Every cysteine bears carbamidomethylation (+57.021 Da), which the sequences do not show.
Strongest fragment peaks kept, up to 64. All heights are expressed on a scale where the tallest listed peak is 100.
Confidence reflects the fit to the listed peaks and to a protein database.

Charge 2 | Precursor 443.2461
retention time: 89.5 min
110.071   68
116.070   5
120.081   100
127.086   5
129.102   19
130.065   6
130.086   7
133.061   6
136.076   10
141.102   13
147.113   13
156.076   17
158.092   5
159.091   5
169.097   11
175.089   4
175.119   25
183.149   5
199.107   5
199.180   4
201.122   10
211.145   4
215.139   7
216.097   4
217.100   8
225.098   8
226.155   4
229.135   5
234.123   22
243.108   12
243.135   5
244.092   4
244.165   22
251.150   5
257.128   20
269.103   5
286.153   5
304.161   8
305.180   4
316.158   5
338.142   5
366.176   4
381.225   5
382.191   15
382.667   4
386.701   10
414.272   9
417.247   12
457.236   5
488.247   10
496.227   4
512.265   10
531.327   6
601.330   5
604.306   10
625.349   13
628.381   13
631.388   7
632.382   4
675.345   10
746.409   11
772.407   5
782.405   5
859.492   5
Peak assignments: immonium F = 120.081, immonium H = 110.071, y(1) = 156.076, y(2) = 243.108, y(6) = 675.345, y(7)++ = 386.701, y(5) = 604.306, y(2)-H2O = 225.098, a(2) = 183.149, y(7) = 772.407, y(4) = 457.236, b(2) = 211.145
Ranking:
* LPAFTLSH, 85%
* something unlisted, 15%
Elemental formula: C42H64N10O11 | Theoretical neutral mass: 884.4756 Da | Precursor mass error: +2.3 ppm | Protein match: BOS complex subunit NCLN (Ncln, Q8VCM8) | Protein's organism: Mus musculus | Neutral mass: 884.478 Da | Specificity: one end was not made by the enzyme | Order taken from the database: T5-L6

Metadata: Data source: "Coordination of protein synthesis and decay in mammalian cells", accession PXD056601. Sample: Mus musculus. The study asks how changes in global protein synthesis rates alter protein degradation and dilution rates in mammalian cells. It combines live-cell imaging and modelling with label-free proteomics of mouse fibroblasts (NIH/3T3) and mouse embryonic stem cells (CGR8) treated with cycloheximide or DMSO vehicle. Enzymatic digestion was performed using trypsin. Acquisition details: instrument Orbitrap Exploris 480, fragmentation HCD.